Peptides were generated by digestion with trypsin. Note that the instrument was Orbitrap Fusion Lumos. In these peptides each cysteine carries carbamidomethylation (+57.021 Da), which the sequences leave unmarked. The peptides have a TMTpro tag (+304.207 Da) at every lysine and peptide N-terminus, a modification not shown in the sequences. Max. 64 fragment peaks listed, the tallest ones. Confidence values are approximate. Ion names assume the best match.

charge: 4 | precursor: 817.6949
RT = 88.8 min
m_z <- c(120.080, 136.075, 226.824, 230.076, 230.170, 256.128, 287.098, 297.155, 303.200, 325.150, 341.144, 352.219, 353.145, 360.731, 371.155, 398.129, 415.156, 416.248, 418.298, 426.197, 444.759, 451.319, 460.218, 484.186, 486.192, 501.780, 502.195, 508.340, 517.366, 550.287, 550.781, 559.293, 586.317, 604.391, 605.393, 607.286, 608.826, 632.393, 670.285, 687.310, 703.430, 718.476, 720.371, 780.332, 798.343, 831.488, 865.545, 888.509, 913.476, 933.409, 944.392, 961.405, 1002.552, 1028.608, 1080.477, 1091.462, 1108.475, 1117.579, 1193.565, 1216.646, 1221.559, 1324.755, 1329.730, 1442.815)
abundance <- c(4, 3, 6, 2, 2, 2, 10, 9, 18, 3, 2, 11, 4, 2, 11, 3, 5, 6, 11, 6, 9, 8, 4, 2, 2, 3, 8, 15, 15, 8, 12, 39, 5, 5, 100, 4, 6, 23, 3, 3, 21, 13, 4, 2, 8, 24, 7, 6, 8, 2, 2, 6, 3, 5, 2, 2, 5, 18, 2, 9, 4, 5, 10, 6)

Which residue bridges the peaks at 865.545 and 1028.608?
Observed difference: 163.063. Matching residue: tyrosine (Y). Residue mass: 163.063.

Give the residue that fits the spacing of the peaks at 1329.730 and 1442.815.
The step is 113.085; leucine or isoleucine (L/I) has residue mass 113.084 and matches it.

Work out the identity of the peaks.
605.393 is y(3), 831.488 is b(5), 632.393 is b(3), 703.430 is b(4), 1117.579 is b(8), 303.200 is y(3)²⁺, 508.340 is y(2), 517.366 is b(2), 718.476 is y(4), 371.155 is internal PGTD, 418.298 is b(1), 1329.730 is b(10), 287.098 is internal GND, 1216.646 is b(9), 297.155 is internal PAQ, 451.319 is y(1), 502.195 is internal PGTDM, 913.476 is y(14)²⁺, 865.545 is y(5), 1442.815 is b(11), 888.509 is b(6), 1324.755 is y(9), 415.156 is internal QGND, 1028.608 is y(6), 460.218 is internal PAQY, 607.286 is internal PAQYF, 720.371 is internal PAQYFL, 120.080 is F immonium, 136.075 is Y immonium, 1002.552 is b(7), 256.128 is internal PGT, 230.076 is internal ND

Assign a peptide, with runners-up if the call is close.
IVDAQGNDVLIPGTDMPAQYFLPGK
Assignment confidence: high, 99%